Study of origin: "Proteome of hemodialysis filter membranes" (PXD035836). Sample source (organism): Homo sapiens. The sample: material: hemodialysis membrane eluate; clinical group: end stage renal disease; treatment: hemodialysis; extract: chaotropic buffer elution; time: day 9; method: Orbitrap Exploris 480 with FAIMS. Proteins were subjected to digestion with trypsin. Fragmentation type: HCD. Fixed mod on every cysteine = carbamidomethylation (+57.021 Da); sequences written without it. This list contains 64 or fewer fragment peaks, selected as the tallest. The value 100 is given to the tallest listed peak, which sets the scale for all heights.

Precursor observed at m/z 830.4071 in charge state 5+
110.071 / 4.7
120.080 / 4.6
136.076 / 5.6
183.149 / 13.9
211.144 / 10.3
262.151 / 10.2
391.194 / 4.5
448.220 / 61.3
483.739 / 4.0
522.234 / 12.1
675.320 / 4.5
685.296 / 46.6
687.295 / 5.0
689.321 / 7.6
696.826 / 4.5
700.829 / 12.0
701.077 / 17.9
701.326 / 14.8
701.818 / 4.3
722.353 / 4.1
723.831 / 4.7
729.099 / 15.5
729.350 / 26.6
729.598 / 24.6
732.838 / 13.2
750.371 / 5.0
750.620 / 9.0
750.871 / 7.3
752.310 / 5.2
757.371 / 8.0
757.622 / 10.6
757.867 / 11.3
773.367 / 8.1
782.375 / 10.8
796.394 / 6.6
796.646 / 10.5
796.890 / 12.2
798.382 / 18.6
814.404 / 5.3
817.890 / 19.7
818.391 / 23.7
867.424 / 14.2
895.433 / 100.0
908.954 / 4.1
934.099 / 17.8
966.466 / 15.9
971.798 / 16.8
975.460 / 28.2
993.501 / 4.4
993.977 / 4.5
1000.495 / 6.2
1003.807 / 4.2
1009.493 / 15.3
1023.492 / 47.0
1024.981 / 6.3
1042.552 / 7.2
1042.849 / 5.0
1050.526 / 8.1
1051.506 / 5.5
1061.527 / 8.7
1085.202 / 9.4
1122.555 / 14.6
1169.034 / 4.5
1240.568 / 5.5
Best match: LRGEQMASYFGHSVAVTDVNGDGRHDLLVGAPLYMESR
Certainty: 0.99
Alternatives: -
PTMs: none | Formula: C179H279N53O57S2 | Calculated monoisotopic mass: 4147.0004 Da | Error: -0.3 ppm | Backbone bonds with an ion: 20 of 37 | Organism: Homo sapiens | Observed mass: 4146.999 Da
Fragment ions:
110.071 / 4.7 Imm-H
120.080 / 4.6 Imm-F
136.076 / 5.6 Imm-Y
183.149 / 13.9 PL-CO internal
211.144 / 10.3 PL internal
262.151 / 10.2 y2
391.194 / 4.5 y3
448.220 / 61.3 y7^2
483.739 / 4.0 y8^2
522.234 / 12.1 y4
675.320 / 4.5 n/a
685.296 / 46.6 y5
687.295 / 5.0 n/a
689.321 / 7.6 b12^2
696.826 / 4.5 n/a
700.829 / 12.0 n/a
701.077 / 17.9 n/a
701.326 / 14.8 n/a
701.818 / 4.3 n/a
722.353 / 4.1 n/a
723.831 / 4.7 b13-H2O^2
729.099 / 15.5 n/a
729.350 / 26.6 n/a
729.598 / 24.6 n/a
732.838 / 13.2 b13^2
750.371 / 5.0 n/a
750.620 / 9.0 n/a
750.871 / 7.3 n/a
752.310 / 5.2 n/a
757.371 / 8.0 n/a
757.622 / 10.6 n/a
757.867 / 11.3 n/a
773.367 / 8.1 b14-H2O^2
782.375 / 10.8 b14^2
796.394 / 6.6 n/a
796.646 / 10.5 n/a
796.890 / 12.2 n/a
798.382 / 18.6 y6
814.404 / 5.3 n/a
817.890 / 19.7 b15^2
818.391 / 23.7 b15^2 13C
867.424 / 14.2 b16^2
895.433 / 100.0 y7
908.954 / 4.1 b17-H2O^2
934.099 / 17.8 b26^3
966.466 / 15.9 y8
971.798 / 16.8 b27^3
975.460 / 28.2 b18^2
993.501 / 4.4 y18^2
993.977 / 4.5 n/a
1000.495 / 6.2 n/a
1003.807 / 4.2 n/a
1009.493 / 15.3 b28^3
1023.492 / 47.0 y9
1024.981 / 6.3 n/a
1042.552 / 7.2 n/a
1042.849 / 5.0 n/a
1050.526 / 8.1 y19^2
1051.506 / 5.5 n/a
1061.527 / 8.7 b30^3
1085.202 / 9.4 b31^3
1122.555 / 14.6 y10
1169.034 / 4.5 n/a
1240.568 / 5.5 b11